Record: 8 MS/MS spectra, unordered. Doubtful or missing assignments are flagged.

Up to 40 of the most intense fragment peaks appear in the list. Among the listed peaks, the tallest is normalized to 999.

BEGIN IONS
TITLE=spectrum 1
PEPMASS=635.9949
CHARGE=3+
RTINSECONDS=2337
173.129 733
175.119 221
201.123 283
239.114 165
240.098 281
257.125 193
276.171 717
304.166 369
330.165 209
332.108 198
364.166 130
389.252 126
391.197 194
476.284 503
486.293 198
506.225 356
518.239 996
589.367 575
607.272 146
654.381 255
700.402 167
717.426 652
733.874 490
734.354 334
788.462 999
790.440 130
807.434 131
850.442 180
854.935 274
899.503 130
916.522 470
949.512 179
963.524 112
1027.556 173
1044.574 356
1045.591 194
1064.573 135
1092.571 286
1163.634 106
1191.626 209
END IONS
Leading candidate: (+57.02)-VFSDEVQQQAQLSTIR
Chance of being right: 70%
Labelled peaks:
173.129 internal LS-CO
175.119 y1
201.123 internal LS
257.125 internal QQ
276.171 a2
304.166 b2
332.108 internal SDE
389.252 y3
391.197 b3
476.284 y4
506.225 b4
589.367 y5
700.402 y6-NH3
717.426 y6
788.462 y7
899.503 y8-NH3
916.522 y8
1027.556 y9-NH3
1044.574 y9

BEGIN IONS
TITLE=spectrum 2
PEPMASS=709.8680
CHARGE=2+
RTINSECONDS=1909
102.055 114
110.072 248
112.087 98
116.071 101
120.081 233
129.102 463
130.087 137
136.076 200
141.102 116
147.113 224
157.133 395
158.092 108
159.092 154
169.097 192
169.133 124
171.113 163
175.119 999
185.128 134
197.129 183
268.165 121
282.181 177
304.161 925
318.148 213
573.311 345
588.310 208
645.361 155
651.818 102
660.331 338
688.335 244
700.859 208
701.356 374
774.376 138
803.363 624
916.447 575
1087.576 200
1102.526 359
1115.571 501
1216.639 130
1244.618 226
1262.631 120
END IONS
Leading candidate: VPALLENQVEER and a sodium ion in place of a proton (+21.982 Da), position not fixed by the fragments
Chance of being right: 90%
Organism: Homo sapiens
Labelled peaks:
102.055 imm E
112.087 imm R-NH3
141.102 internal PA-CO
157.133 internal AL-CO
158.092 y1-NH3
169.097 internal PA
169.133 a2
175.119 y1
185.128 internal AL
197.129 b2
268.165 b3
282.181 internal PAL
304.161 y2
645.361 b6
651.818 y11-NH3 2+
660.331 y5
700.859 precursor-H2O 2+
701.356 precursor-NH3 2+
774.376 y6
1087.576 a10
1115.571 b10
1244.618 b11

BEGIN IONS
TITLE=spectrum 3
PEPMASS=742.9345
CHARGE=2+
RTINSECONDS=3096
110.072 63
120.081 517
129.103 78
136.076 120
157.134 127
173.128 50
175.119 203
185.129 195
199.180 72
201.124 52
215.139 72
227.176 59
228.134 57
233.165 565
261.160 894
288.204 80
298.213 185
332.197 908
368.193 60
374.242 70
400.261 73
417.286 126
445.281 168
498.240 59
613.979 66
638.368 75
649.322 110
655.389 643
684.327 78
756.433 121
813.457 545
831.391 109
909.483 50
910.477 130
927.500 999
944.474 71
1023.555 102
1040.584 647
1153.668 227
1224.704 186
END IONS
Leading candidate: unidentified

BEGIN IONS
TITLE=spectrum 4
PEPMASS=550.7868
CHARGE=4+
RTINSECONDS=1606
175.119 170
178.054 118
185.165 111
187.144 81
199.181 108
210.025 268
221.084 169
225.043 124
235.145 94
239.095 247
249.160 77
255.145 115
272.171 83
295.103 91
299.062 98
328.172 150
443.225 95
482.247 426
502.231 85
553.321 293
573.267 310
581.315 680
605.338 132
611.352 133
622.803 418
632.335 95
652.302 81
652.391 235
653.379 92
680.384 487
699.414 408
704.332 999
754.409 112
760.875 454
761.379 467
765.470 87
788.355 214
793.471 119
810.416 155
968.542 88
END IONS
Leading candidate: (+57.02)-RNPGVVIYVNSRPC(+57.02)C(+57.02)VPR
Chance of being right: 70%
Labelled peaks:
175.119 y1
255.145 y2-NH3
272.171 y2
328.172 b2
482.247 b4
553.321 a5
573.267 y9 2+
581.315 b5
622.803 y10 2+
652.391 a6
680.384 b6
704.332 y11 2+
760.875 y12 2+
761.379 y12 2+ isotope
765.470 a7
788.355 y6
793.471 b7
810.416 y13 2+

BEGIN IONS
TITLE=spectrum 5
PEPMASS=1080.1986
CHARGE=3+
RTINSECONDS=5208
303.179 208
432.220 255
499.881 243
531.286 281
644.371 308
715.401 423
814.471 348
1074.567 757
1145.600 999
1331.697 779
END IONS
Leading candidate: EGPPAAEEGPASAGEDVDLLSVAEMVALVEQR with an M+2 precursor
Chance of being right: 90%
Organism: Homo sapiens
Labelled peaks:
303.179 y2
432.220 y3
531.286 y4
644.371 y5
715.401 y6
814.471 y7
1074.567 y9
1145.600 y10
1331.697 y12

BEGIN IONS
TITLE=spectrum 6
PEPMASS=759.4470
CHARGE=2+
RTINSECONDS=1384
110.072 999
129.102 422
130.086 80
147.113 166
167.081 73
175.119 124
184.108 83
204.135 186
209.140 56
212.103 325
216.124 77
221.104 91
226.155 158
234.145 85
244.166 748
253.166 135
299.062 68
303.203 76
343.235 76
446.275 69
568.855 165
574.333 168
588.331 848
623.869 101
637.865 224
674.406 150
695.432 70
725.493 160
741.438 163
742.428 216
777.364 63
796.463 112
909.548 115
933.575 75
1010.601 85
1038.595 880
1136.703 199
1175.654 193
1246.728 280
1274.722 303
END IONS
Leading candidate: no confident match

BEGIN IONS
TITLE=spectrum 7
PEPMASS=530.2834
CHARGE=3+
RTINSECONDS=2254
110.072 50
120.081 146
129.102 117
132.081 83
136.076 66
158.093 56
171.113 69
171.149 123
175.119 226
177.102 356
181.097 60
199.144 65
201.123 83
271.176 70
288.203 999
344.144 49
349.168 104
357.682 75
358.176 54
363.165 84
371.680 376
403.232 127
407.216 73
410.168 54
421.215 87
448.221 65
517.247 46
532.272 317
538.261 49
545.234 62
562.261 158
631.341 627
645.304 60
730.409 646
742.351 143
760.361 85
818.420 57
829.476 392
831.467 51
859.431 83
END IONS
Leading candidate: (+57.02)-FKDNPTVVVEDLR
Chance of being right: 55%
Not ruled out: FK(+57.02)DNPTVVVEDLR 10%; FKD(+57.02)NPTVVVEDLR 5%
Labelled peaks (top candidate):
120.081 imm F
158.093 y1-NH3
171.149 internal VV-CO
175.119 y1
177.102 a1
199.144 internal VV
201.123 internal TV
271.176 y2-NH3
288.203 y2
344.144 internal VED
371.680 b6-H2O 2+
403.232 y3
421.215 b7-H2O 2+
448.221 b3
532.272 y4
545.234 b4-NH3
562.261 b4
631.341 y5
730.409 y6
742.351 b6-H2O
760.361 b6
829.476 y7
859.431 b7

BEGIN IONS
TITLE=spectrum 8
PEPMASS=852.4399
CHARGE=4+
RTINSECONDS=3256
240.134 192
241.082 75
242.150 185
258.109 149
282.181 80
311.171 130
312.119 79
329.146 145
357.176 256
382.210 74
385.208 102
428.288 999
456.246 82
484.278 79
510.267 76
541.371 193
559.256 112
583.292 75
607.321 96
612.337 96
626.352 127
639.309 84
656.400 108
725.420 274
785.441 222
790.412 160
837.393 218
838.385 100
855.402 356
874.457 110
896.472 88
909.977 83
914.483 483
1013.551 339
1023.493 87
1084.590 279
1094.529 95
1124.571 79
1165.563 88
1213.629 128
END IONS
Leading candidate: IQDVGLVPM(+57.02)GGVM(+15.99)SGAVPAAAAQEAVEEDIPIAK
Chance of being right: 35%
Labelled peaks:
240.134 internal PAA
242.150 b2
258.109 internal QE
282.181 internal PIA
311.171 internal PAAA
329.146 internal AQE
357.176 b3
382.210 internal PAAAA
385.208 internal DVGL
428.288 y4
456.246 b4
510.267 internal PAAAAQ
541.371 y5
607.321 y11 2+
626.352 b6
656.400 y6
725.420 b7
785.441 y7
896.472 y8-H2O
914.483 y8
1013.551 y9
1084.590 y10
1124.571 b11
1213.629 y11

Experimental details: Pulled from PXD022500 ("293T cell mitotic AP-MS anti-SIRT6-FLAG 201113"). The sample was prepared from Homo sapiens. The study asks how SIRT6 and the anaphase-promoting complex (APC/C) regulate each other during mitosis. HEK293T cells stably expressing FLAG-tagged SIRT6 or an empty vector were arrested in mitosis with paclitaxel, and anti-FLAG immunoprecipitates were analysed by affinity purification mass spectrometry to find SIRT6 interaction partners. Sample details: strain: HEK293T; material: cells; treatment: paclitaxel (mitotic arrest); time: mitosis; medium: DMEM with 10% fetal bovine serum; extract: anti-FLAG immunoprecipitation, in-gel digest. Proteolytic enzyme: trypsin. Spectra were acquired by HCD fragmentation; the instrument was Q Exactive HF.